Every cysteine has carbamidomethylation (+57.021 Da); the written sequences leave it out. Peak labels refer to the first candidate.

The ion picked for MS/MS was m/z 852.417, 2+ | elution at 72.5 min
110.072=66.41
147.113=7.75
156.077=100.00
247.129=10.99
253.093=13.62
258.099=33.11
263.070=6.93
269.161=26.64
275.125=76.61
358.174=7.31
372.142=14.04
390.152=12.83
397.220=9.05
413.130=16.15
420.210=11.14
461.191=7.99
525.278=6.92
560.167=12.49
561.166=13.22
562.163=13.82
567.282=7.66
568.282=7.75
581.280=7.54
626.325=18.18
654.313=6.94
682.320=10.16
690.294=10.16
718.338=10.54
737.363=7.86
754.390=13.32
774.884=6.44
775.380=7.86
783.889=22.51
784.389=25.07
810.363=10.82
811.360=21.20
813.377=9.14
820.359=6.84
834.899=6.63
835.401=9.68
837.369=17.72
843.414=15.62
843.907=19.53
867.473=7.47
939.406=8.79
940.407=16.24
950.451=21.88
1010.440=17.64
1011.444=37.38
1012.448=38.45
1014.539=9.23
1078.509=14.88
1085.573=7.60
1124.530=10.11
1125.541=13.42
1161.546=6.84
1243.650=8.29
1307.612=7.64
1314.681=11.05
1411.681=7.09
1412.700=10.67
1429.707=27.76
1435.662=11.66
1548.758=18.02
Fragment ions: [(110.072, "immonium H"), (156.077, "y1"), (247.129, "a2"), (253.093, "int HD"), (269.161, "y2"), (275.125, "b2"), (358.174, "int QTQ"), (372.142, "b3-H2O"), (390.152, "b3"), (397.220, "y3"), (461.191, "b4"), (525.278, "y4"), (581.280, "b11-H2O^2"), (626.325, "y5"), (654.313, "b12^2"), (690.294, "b7"), (718.338, "b13^2"), (737.363, "y6-NH3"), (754.390, "y6"), (774.884, "b14^2"), (775.380, "y14-NH3^2"), (783.889, "y14^2"), (784.389, "y14^2 isotope"), (837.369, "b8"), (843.414, "parent-H2O^2"), (843.907, "parent-NH3^2"), (867.473, "y7"), (950.451, "b9"), (1014.539, "y8"), (1078.509, "b10"), (1085.573, "y9"), (1161.546, "b11-H2O"), (1243.650, "y11"), (1307.612, "b12"), (1314.681, "y12"), (1429.707, "y13"), (1435.662, "b13"), (1548.758, "b14")]
Top candidate: HHDAGTAFIQTQQLH [confident]
Modified residues: none
Chemical formula: C74H110N24O23
Calculated monoisotopic mass: 1702.8176 Da
Share of listed intensity explained: 66%
Backbone bonds with an ion: 13 of 14
Specificity: one end was not made by the enzyme
Order taken from the database: G5-T6

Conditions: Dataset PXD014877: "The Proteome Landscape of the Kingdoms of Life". Experimental condition: organism: Gallus gallus; fraction: high-pH fraction 7. Cleaved with trypsin. Instrument: Q Exactive (fragmentation by HCD).